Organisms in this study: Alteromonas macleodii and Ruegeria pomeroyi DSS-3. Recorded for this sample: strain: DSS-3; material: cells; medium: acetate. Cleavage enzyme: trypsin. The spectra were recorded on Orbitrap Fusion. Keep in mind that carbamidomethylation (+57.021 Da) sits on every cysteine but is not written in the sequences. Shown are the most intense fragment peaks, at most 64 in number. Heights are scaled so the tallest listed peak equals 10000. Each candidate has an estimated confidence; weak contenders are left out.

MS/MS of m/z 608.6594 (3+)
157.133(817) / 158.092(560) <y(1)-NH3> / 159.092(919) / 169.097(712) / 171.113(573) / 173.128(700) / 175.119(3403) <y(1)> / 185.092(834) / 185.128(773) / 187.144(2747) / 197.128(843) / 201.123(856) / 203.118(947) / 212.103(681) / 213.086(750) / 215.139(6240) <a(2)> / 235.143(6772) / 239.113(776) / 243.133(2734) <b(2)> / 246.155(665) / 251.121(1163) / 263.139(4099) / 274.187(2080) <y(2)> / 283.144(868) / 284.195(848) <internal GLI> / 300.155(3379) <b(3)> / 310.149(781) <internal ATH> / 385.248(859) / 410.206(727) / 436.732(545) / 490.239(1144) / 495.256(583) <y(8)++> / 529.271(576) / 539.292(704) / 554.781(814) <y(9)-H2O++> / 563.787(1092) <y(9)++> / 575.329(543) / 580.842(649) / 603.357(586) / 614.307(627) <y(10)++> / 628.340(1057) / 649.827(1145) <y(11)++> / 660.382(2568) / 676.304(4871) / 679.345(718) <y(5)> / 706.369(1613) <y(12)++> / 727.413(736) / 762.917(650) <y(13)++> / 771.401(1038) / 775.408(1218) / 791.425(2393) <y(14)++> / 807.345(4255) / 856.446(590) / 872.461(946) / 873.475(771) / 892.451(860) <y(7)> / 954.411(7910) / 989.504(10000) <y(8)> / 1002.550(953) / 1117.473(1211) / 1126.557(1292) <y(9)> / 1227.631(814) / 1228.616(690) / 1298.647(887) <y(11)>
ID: LEGLIATHPNVFEEVR
Probability: 99%
Not ruled out: none found
Elemental formula: C82H130N22O25
Precursor error: -0.8 ppm
Intensity explained: 41%
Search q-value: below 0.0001